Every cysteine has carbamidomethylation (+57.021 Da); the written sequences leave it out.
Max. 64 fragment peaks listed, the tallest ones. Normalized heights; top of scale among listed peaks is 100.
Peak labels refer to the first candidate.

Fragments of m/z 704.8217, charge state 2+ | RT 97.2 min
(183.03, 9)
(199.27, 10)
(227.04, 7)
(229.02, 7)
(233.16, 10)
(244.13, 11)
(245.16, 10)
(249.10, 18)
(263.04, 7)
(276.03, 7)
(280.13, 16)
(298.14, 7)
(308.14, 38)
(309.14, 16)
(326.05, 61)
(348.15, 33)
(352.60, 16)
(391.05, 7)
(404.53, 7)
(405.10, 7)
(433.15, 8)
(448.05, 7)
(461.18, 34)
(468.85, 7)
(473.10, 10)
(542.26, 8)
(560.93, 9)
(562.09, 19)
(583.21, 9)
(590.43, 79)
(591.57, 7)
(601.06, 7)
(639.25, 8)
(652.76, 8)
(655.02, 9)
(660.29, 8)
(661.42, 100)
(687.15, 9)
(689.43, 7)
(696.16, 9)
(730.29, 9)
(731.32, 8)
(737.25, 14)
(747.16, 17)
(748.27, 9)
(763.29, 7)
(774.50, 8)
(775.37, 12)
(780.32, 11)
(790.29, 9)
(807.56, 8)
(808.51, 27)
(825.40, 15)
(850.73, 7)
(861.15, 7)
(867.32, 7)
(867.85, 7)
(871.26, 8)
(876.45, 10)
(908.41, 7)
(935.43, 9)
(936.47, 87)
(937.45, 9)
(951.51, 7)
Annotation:
661.42,b6
936.47,b8
590.43,b5
326.05,y2
308.14,y2-H2O
461.18,b4
348.15,b3
808.51,b7
249.10,b2
473.10,y3
937.45,b8 iso1
583.21,y4-H2O
790.29,b7-H2O
433.15,a4
908.41,a8
591.57,b5 iso1
601.06,y4
Likeliest peptide: (-17.03)-QHVLEAFQFCF, 0.99
Modified residues: cyclisation to pyroglutamate on the N-terminus; Chemical formula: C67H89N15O17S; Monoisotopic mass: 1407.6282 Da; From protein: D-3-phosphoglycerate dehydrogenase (Phgdh, Q61753); Location: 523-533; Measured neutral mass: 1407.629 Da; Residues whose order the peaks leave open: Q1-H2, C10-F11

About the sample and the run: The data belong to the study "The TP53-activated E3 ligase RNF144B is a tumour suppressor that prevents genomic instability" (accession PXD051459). Source species: Mus musculus. The sample: material: oncogene-expressing (E1A, HRas G12V) mouse embryonic fibroblasts; genotype: control shRNA (Renilla); medium: DMEM with 10% FBS. The sample was digested using trypsin. The instrument was Orbitrap Eclipse, and the fragmentation method was HCD. Fragment m/z values are accurate only to about 0.5.